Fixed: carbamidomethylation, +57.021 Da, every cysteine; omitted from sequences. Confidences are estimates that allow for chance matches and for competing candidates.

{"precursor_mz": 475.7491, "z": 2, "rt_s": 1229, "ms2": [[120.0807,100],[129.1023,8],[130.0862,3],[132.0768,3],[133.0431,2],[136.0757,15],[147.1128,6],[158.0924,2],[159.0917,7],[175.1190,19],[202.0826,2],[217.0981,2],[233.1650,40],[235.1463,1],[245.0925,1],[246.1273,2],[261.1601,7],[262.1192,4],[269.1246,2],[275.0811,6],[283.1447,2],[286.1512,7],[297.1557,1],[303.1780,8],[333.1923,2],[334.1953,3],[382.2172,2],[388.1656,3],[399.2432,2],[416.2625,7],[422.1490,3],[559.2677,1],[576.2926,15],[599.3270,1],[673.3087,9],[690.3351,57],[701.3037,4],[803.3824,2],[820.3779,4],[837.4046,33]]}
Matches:
  IFNCIQR: near certain
PTMs: only the fixed ones
Elemental formula: C41H67N13O11S
Theoretical neutral mass: 949.4804 Da
Intensity explained: 82%
Backbone bonds with an ion: 6 of 6
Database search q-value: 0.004
Species: Gallus gallus
Precursor neutral mass: 949.484 Da
Residues the ladder does not order: none
Peak identities: 120.08 -> imm F, 133.04 -> imm C(cam), 158.09 -> y1-NH3, 175.12 -> y1, 233.17 -> a2, 261.16 -> b2, 262.12 -> int FN, 275.08 -> int NC, 286.15 -> y2-NH3, 303.18 -> y2, 388.17 -> int NCI, 416.26 -> y3, 422.15 -> int FNC, 559.27 -> y4-NH3, 576.29 -> y4, 673.31 -> y5-NH3, 690.34 -> y5, 820.38 -> y6-NH3, 837.40 -> y6

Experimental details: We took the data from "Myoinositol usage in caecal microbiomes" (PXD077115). Sample: Gallus gallus. Sample conditions: material: enrichment culture cell pellet from caecal digesta; treatment: 13C-labelled myo-inositol, 1 mM; dose: 1 mM; time: 8 hour incubation; medium: anaerobic minimal medium, 39 °C. Digestion was done with trypsin. These are HCD spectra acquired on Q Exactive HF.